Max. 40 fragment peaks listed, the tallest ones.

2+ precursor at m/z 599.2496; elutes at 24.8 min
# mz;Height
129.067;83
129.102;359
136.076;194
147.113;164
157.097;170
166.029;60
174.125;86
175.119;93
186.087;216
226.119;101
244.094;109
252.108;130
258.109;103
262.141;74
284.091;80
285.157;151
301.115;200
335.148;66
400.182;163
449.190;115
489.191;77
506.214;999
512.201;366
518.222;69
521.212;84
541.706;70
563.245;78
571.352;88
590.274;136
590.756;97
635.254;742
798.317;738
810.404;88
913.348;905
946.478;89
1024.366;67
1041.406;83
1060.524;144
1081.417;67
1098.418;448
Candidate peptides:
1. VGQDYEGGGC[+57.0215]R 99%
Formula: C47H72N16O19S | Matched intensity: 79% | Bond coverage: 9 of 10 | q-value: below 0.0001 | Stretches of unproven order: none
Ion assignments:
* 175.119 = y1
* 335.148 = y2
* 449.190 = y4
* 506.214 = y5
* 635.254 = y6
* 798.317 = y7
* 913.348 = y8
* 1041.406 = y9
* 521.212 = y9(2+)
* 1098.418 = y10
* 157.097 = b2
* 285.157 = b3
* 400.182 = b4
* 563.245 = b5
* 489.191 = y5-NH3
* 1024.366 = y9-NH3
* 512.201 = y9-H2O(2+)
* 129.102 = a2
* 186.087 = GQ internal
* 244.094 = QD internal
* 301.115 = GQD internal
* 136.076 = imm. Y

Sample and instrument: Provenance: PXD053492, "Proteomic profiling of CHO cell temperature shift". Species: Cricetulus griseus. The sample was digested using trypsin. Instrument: Orbitrap Eclipse; fragmentation: HCD.